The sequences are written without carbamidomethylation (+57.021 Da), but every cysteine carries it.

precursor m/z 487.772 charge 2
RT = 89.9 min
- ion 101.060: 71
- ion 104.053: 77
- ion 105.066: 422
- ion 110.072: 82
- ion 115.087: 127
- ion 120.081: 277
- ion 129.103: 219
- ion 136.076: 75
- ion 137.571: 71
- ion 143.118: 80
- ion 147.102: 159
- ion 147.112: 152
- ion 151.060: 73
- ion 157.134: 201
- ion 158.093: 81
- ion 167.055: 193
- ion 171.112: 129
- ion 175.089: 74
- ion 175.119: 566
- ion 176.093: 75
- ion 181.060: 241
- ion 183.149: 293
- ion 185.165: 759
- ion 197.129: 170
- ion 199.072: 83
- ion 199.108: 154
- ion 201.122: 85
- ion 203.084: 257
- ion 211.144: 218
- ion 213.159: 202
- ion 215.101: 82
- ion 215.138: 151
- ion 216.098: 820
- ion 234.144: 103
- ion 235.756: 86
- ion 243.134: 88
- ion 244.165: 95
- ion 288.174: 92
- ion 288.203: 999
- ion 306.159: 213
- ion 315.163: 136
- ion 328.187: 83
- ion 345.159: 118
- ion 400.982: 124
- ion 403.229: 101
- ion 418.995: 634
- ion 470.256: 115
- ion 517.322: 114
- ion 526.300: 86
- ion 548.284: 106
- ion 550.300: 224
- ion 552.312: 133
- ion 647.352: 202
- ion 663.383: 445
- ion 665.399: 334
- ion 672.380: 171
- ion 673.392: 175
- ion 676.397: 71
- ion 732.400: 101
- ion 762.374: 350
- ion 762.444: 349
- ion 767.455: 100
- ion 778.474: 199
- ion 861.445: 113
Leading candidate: IVDVLEMR, probability 0.99
PTMs: none
Elemental formula: C42H75N11O13S
Theoretical neutral mass: 973.5267 Da
Share of listed intensity explained: 21%
Measured neutral mass: 973.529 Da
Ions assigned: {"104.05": "imm(M)", "158.09": "y1-NH3", "175.12": "y1", "185.17": "a2", "213.16": "b2", "306.16": "y2", "328.19": "b3", "548.28": "y4", "647.35": "y5", "762.37": "y6", "861.45": "y7"}

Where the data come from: The sample comes from Chlamydomonas reinhardtii. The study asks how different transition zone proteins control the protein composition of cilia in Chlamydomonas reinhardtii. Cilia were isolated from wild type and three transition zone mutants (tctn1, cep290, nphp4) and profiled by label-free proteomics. Sample details: strain: 21gr (CC-1690, mt+); genotype: wild type; material: cilia. Proteins were digested with trypsin. The spectra come from Q Exactive HF, and fragmentation was by HCD.